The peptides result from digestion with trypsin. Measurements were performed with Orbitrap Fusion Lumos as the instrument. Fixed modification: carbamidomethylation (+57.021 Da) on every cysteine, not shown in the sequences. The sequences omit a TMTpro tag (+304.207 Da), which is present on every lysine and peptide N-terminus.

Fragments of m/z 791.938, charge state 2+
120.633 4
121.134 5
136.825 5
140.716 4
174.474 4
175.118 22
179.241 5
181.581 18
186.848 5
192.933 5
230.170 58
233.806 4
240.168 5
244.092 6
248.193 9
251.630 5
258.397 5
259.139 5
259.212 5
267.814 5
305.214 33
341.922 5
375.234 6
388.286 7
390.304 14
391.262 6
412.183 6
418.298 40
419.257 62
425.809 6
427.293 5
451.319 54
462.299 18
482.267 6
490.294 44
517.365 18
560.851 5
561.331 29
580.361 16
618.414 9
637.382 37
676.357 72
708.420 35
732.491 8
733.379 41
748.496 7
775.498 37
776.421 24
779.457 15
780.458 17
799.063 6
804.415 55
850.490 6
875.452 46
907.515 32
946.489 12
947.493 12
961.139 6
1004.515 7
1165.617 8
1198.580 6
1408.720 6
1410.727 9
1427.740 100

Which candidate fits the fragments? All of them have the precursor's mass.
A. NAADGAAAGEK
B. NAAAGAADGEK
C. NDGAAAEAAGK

(A)

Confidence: 99%
Identified fragments:
- internal ADG, 244.092
- intact tag, 305.214
- a1, 391.262
- b1, 419.257
- y1, 451.319
- a2, 462.299
- b2, 490.294
- b3, 561.331
- y2, 580.361
- y3, 637.382
- b4, 676.357
- y4, 708.420
- b5, 733.379
- a6, 776.421
- y5, 779.457
- b6, 804.415
- y6, 850.490
- b7, 875.452
- y7, 907.515
- b8, 946.489
- b8 isotope, 947.493